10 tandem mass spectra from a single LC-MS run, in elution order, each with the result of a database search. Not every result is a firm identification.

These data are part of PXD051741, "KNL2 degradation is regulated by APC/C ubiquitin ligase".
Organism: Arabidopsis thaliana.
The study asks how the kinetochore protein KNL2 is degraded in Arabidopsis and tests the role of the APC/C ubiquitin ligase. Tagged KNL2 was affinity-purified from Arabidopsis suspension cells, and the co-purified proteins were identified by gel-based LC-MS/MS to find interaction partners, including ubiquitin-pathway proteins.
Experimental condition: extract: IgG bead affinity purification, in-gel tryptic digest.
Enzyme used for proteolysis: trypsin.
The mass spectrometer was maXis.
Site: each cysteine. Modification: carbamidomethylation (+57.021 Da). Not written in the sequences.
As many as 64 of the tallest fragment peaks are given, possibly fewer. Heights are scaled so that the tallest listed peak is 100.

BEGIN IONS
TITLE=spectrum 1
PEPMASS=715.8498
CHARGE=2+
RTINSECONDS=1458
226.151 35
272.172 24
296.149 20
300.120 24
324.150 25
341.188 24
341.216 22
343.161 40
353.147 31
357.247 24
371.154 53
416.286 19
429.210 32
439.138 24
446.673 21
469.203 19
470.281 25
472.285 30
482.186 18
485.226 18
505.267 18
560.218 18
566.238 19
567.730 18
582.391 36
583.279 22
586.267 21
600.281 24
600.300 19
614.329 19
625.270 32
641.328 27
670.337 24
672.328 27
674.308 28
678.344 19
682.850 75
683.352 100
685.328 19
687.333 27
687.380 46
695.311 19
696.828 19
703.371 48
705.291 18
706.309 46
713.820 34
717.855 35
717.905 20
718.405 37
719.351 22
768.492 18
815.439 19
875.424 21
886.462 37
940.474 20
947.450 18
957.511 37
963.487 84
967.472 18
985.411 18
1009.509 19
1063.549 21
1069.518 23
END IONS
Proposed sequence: unknown
Observed mass: 1429.685 Da

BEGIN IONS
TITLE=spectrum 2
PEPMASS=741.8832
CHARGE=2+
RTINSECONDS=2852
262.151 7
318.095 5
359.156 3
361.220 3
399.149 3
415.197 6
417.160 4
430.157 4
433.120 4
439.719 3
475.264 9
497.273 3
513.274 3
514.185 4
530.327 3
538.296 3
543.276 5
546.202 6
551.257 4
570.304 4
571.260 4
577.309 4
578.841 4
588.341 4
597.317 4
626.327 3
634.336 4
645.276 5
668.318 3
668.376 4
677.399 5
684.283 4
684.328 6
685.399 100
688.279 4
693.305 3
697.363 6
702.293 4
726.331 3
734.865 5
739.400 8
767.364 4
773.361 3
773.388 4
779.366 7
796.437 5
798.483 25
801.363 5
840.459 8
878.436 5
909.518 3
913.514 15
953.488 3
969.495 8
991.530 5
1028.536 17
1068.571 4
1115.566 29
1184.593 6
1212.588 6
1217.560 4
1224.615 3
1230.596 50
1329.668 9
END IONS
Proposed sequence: LWDVETGLGHLDK [65%]; other [35%]
Observed mass: 1481.752 Da
Interpreted peaks: 415.197: b3 | 739.400: y7 | 801.363: b7 | 840.459: y8 | 953.488: b9-H2O | 969.495: y9 | 1068.571: y10

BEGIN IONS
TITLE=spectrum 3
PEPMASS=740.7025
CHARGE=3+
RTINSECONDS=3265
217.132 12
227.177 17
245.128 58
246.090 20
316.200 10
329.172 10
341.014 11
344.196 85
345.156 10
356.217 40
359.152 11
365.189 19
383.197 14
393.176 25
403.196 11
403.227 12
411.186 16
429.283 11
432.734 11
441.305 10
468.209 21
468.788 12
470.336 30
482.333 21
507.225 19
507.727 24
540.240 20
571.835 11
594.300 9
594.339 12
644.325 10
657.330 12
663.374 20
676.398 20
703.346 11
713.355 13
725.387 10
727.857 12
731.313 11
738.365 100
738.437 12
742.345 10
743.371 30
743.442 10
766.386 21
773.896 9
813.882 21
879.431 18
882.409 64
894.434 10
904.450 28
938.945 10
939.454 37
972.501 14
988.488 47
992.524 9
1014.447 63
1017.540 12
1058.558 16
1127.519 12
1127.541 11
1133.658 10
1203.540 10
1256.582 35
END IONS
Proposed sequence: (+26)-FAVIHGDQPRPDVSFYSMK [40%]; other [60%]
Observed mass: 2219.086 Da
Interpreted peaks: 217.132: a2 | 245.128: b2 | 316.200: a3 | 344.196: b3 | 365.189: y3 | 594.339: b5 | 727.857: y12^2 | 766.386: b7 | 813.882: y14^2 | 882.409: y15^2 | 938.945: y16^2 | 988.488: y17^2

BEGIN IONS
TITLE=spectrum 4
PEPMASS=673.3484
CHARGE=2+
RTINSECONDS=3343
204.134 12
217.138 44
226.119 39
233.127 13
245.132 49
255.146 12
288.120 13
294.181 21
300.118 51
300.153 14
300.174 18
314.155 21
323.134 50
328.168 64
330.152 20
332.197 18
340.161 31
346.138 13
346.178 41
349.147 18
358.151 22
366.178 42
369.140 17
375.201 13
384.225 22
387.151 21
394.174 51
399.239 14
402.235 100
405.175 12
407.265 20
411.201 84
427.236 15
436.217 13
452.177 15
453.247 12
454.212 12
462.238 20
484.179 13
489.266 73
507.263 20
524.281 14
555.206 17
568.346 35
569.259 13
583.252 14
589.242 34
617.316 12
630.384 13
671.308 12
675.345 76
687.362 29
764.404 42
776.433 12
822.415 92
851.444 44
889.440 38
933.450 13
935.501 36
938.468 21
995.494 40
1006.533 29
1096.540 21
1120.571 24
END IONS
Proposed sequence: (+26)-QANALFWSPTGK [90%]
PTMs: an acetaldehyde adduct on the N-terminus | Mass error: -0.3 ppm | Intensity explained: 41% | Backbone bonds with an ion: 8 of 11 | Observed mass: 1344.682 Da | Order not shown by the fragments: Q1-A2, P9-T10, G11-K12
Interpreted peaks: 204.134: y2 | 226.119: b2 | 323.134: b3-NH3 | 332.197: int ALF | 340.161: b3 | 384.225: y4-H2O | 394.174: b4-NH3 | 402.235: y4 | 411.201: b4 | 489.266: y5 | 524.281: b5 | 675.345: y6 | 822.415: y7 | 935.501: y8 | 1006.533: y9 | 1120.571: y10

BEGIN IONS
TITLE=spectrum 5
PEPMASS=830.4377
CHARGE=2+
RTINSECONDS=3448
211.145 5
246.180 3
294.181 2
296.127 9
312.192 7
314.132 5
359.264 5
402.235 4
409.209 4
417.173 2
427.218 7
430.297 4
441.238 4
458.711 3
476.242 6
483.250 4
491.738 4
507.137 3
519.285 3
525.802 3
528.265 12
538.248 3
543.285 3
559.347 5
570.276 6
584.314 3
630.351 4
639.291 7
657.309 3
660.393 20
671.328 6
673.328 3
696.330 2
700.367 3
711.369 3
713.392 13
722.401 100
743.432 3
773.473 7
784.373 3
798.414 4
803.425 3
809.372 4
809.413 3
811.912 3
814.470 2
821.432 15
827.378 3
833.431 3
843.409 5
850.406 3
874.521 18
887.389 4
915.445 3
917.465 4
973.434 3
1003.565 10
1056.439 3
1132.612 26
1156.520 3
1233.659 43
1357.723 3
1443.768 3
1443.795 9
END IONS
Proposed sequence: DTPLTEETITEAIVK [99%]
PTMs: none | Mass error: -0.4 ppm | Intensity explained: 75% | Backbone bonds with an ion: 12 of 14 | Observed mass: 1658.861 Da | Order not shown by the fragments: D1-T2, V14-K15
Interpreted peaks: 211.145: int PL | 246.180: y2 | 294.181: int TPL-H2O | 296.127: b3-H2O | 312.192: int TPL | 314.132: b3 | 359.264: y3 | 409.209: b4-H2O | 427.218: b4 | 430.297: y4 | 528.265: b5 | 559.347: y5 | 570.276: int PLTEE | 639.291: b6-H2O | 657.309: b6 | 660.393: y6 | 671.328: int PLTEET | 713.392: y13-H2O^2 | 722.401: y13^2 | 773.473: y7 | 821.432: precursor-H2O^2 | 874.521: y8 | 887.389: b8 | 1003.565: y9 | 1132.612: y10 | 1233.659: y11 | 1443.795: y13

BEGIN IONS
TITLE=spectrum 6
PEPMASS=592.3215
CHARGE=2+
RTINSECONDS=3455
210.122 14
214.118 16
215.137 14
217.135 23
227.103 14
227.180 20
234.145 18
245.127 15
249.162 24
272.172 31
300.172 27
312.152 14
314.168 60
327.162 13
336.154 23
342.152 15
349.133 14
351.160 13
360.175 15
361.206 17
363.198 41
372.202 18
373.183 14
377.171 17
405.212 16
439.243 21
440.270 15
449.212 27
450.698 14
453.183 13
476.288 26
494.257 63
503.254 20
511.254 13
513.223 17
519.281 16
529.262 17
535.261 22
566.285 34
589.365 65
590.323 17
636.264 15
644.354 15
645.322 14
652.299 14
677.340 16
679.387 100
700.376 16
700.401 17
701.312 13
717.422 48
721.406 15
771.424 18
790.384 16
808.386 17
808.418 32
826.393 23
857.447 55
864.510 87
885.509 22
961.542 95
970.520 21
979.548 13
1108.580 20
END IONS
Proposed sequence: GGVLSYLAEFK [55%]; other [45%]
Observed mass: 1182.628 Da
Interpreted peaks: 214.118: b3 | 405.212: y3-H2O | 494.257: y4 | 590.323: y5-NH3 | 857.447: y7 | 970.520: y8

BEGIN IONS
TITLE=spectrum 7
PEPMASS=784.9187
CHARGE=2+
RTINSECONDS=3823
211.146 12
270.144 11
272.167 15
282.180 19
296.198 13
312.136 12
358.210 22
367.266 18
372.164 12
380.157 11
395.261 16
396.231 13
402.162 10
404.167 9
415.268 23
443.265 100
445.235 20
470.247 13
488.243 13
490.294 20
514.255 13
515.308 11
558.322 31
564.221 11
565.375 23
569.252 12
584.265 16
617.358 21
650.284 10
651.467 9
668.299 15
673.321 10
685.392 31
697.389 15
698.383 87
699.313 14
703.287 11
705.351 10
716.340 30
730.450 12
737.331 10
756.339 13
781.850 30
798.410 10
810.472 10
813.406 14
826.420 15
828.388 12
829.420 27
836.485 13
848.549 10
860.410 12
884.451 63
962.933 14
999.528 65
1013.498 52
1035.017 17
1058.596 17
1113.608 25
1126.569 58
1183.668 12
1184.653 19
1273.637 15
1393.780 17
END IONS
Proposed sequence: (+26)-IGVFIEGEPIEPSR [35%]; other [65%]
Observed mass: 1567.823 Da
Interpreted peaks: 296.198: b3 | 415.268: a4 | 443.265: b4 | 488.243: y4 | 685.392: b6 | 698.383: y6 | 884.451: y8 | 1013.498: y9 | 1126.569: y10 | 1273.637: y11

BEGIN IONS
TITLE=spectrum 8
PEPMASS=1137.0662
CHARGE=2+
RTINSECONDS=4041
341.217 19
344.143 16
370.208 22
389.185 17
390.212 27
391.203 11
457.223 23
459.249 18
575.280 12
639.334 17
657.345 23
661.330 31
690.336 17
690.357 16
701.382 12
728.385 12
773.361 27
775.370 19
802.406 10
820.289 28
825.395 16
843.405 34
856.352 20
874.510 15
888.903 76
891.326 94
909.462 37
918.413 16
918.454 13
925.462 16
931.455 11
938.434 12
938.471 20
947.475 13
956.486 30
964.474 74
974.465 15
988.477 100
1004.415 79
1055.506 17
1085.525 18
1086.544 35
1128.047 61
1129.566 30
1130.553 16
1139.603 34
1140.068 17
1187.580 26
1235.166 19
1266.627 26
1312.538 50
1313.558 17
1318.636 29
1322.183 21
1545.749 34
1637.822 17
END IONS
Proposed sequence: LDDISIADIETVVNNN(deam)GVGASR [90%]
PTMs: deamidation on N16 | Mass error: -0.2 ppm | Intensity explained: 31% | Backbone bonds with an ion: 11 of 21 | Observed mass: 2272.118 Da | Order not shown by the fragments: L1-D3, S5-I6, T11-V12, V13-N14, N16-V18, G19-R22
Interpreted peaks: 344.143: b3 | 390.212: y4 | 457.223: b4 | 639.334: b6-H2O | 657.345: b6 | 661.330: y7 | 728.385: b7 | 775.370: y8 | 825.395: b8-H2O | 843.405: b8 | 938.471: b9-H2O | 956.486: b9 | 988.477: y10 | 1085.525: b10 | 1128.047: precursor-H2O^2 | 1545.749: y15

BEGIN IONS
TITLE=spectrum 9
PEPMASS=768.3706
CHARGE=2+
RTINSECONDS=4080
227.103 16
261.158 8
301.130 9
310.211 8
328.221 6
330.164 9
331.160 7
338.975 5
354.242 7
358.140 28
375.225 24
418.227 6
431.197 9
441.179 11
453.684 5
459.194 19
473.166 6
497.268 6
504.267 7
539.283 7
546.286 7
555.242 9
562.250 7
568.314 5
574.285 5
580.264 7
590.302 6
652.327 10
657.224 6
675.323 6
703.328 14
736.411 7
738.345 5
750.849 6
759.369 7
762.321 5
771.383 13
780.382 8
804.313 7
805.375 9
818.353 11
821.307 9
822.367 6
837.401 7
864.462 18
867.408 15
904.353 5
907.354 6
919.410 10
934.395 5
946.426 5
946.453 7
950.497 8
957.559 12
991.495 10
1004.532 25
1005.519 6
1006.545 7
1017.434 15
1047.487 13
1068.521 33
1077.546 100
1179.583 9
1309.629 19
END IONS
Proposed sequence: (+26)-EAMTPLSEFEDKL [90%]
PTMs: an acetaldehyde adduct on the N-terminus | Mass error: +2.7 ppm | Intensity explained: 42% | Backbone bonds with an ion: 7 of 12 | Observed mass: 1534.727 Da | Order not shown by the fragments: E1-A2, P5-L6, E8-F9, D11-L13
Interpreted peaks: 227.103: b2 | 330.164: int LSE | 358.140: b3 | 375.225: y3 | 431.197: a4 | 441.179: b4-H2O | 459.194: b4 | 504.267: y4 | 539.283: y9^2 | 574.285: int PLSEF | 703.328: int PLSEFE | 738.345: b7-H2O | 759.369: precursor-H2O^2 | 780.382: y6 | 867.408: y7 | 1077.546: y9 | 1309.629: y11

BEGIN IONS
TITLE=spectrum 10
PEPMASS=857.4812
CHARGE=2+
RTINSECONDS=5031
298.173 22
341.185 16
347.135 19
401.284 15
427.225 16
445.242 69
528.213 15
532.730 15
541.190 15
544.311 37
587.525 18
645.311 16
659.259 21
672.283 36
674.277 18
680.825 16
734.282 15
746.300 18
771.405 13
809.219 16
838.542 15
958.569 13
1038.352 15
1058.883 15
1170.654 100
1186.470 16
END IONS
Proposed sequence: (+26)-SALFVPDVPFEVLVR [40%]; other [60%]
Observed mass: 1712.948 Da
Interpreted peaks: 298.173: b3 | 445.242: b4 | 544.311: b5 | 958.569: y8 | 1170.654: y10